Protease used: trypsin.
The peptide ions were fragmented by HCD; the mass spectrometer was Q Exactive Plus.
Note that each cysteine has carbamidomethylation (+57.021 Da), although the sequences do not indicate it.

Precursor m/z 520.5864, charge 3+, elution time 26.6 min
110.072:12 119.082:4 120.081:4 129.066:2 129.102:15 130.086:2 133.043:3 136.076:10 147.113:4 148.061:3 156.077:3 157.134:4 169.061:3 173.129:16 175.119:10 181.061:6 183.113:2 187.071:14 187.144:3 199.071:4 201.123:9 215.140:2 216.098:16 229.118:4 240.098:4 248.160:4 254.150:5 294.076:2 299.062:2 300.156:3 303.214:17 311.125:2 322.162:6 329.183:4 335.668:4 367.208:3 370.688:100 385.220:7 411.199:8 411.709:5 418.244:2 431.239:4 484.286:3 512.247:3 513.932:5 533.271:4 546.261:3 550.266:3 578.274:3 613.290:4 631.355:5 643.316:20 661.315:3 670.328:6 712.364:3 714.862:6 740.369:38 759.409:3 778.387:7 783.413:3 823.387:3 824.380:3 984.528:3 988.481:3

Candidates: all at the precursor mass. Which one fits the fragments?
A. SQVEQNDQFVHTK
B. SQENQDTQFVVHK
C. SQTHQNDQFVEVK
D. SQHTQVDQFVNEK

Answer: A

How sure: 99%
Peak labels: 110.07 = Imm-H, 120.08 = Imm-F, 129.10 = y1-H2O, 130.09 = y1-NH3, 147.11 = y1, 199.07 = b2-NH3, 216.10 = b2, 248.16 = y2, 367.21 = y3-H2O, 385.22 = y3, 484.29 = y4, 550.27 = y9-NH3++, 631.36 = y5, 759.41 = y6, 988.48 = y8